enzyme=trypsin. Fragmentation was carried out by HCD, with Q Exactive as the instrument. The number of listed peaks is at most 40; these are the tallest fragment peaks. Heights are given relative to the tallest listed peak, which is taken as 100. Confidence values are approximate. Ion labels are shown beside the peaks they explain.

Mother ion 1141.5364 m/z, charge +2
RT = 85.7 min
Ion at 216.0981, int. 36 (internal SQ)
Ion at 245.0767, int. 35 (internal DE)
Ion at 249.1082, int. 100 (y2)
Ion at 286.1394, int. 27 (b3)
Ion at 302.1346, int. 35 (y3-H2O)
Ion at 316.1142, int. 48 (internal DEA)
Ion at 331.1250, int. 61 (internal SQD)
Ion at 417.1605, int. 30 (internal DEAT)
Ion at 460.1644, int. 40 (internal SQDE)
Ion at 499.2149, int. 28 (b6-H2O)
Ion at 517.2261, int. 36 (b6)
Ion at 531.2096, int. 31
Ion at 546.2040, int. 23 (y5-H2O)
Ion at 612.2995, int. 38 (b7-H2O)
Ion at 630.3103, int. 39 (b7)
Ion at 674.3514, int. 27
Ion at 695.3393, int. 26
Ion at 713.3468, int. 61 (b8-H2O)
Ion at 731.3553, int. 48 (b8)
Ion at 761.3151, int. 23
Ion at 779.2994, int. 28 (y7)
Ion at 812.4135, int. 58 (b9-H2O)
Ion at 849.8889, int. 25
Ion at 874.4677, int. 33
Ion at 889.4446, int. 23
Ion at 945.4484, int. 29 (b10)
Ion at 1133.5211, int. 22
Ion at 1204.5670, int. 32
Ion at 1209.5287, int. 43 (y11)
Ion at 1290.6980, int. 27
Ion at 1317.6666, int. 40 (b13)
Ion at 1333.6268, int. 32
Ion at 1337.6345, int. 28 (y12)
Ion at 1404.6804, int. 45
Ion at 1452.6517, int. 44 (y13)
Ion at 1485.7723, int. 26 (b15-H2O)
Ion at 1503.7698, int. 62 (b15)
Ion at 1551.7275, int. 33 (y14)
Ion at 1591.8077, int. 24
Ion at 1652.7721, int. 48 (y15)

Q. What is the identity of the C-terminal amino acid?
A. The residue is glutamate (E).

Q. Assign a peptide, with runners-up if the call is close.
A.
#1 VADSGSLTVDKPFSVSQDEATE | 99%

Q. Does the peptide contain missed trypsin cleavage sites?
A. Zero missed sites.

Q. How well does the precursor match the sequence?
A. The m/z calculates to 1141.5372, so the error is -0.7 ppm.